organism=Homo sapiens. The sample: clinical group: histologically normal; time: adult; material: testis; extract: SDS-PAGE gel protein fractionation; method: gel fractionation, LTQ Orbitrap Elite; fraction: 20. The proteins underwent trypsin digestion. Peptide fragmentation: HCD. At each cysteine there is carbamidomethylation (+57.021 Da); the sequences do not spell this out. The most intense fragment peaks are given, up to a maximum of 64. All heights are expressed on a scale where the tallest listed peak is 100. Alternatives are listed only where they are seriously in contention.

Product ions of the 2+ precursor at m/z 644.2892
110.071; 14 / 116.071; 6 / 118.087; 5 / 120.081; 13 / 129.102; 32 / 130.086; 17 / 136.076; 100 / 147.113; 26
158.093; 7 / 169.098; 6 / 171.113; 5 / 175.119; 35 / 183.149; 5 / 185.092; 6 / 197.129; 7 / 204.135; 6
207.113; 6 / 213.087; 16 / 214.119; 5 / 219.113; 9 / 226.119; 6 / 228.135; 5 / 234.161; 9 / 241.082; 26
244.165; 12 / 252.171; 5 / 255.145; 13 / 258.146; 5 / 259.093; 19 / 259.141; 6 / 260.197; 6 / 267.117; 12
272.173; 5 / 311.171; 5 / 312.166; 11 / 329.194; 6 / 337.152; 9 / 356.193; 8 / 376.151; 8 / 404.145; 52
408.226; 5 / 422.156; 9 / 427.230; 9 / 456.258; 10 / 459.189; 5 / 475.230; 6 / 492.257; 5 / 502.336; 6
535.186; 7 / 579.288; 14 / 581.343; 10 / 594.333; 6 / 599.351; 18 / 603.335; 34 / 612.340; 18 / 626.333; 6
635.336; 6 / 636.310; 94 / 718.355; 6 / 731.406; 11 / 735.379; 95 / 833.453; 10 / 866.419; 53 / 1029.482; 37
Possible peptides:
* (+42.01)-TDYMVGSYGPR (confidence 0.99)
Mods: acetylation on the N-terminus
Chemical formula: C56H82N14O19S
Intensity explained: 59%
Cleavages seen: 9 of 10
Organism: Homo sapiens
Labelled peaks: 175.119 y1+, 272.173 y2+, 329.194 y3+, 492.257 y4+, 579.288 y5+, 636.310 y6+, 735.379 y7+, 866.419 y8+, 1029.482 y9+, 259.093 b2+, 422.156 b3+, 158.093 y1-NH3+, 255.145 y2-NH3+, 312.166 y3-NH3+, 475.230 y4-NH3+, 718.355 y7-NH3+, 241.082 b2-H2O+, 404.145 b3-H2O+, 535.186 b4-H2O+, 116.071 a1+, 136.076 Y immonium